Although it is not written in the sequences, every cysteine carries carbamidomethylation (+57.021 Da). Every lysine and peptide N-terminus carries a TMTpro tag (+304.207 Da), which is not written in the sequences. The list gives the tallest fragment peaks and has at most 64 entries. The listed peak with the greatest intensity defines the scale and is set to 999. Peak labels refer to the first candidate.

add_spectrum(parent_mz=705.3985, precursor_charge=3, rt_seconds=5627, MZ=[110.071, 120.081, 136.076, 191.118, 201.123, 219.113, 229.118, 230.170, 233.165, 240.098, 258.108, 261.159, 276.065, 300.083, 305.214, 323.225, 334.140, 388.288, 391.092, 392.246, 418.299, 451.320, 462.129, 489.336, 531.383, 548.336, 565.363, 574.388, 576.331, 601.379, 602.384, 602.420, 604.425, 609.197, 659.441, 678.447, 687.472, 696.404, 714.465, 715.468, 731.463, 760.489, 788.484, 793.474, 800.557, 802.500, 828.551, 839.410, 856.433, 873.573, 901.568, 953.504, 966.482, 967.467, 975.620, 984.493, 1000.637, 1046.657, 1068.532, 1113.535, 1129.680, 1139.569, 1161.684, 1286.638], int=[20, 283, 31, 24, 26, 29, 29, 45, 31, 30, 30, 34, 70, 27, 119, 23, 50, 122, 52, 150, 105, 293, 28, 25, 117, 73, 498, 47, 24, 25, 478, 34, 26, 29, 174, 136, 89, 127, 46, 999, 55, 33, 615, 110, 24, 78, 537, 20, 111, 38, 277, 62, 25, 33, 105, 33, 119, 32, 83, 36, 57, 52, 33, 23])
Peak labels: y1 +K at 451.320, y2 +N at 565.363, y3 +L at 678.447, y4 +D at 793.474, y5 +C at 953.504, y6 +D at 1068.532, y7 +A at 1139.569, y8 +F at 1286.638, b1 +S at 392.246, b3 +PL at 602.384, b4 +I at 715.468, b5 +I at 828.551, b6 +F at 975.620, b7 +A at 1046.657, b8 +D at 1161.684, y2-NH3 at 548.336, a3 at 574.388, a4 at 687.472, a5 at 800.557, internal-FA-CO at 191.118, internal-DL-CO at 201.123, internal-FA at 219.113, internal-DL at 229.118, internal-IF-CO at 233.165, internal-IF at 261.159, internal-DC at 276.065, internal-FAD at 334.140, internal-DCD at 391.092, internal-ADCD at 462.129, F immonium at 120.081, tag ion at 305.214
Suggested sequence: SPLIIFADCDLNK
Probability correct: 99%
Molecular formula: C83[13C]14H158N18[15N]4O27S
Intensity explained: 64%
Cleavages seen: 11 of 12
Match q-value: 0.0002
Precursor neutral mass: 2113.174 Da
Order taken from the database: P2-L3

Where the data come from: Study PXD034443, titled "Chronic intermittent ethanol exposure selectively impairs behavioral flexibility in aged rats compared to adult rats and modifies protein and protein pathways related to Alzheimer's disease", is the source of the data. The sample was taken from Rattus norvegicus. Recorded for this sample: material: hippocampus; time: young adult (8 weeks old at start); tmt mix: ethanol gavage and water gavage rats; fraction: 12. For digestion, trypsin was used. Acquisition instrument: Q Exactive HF.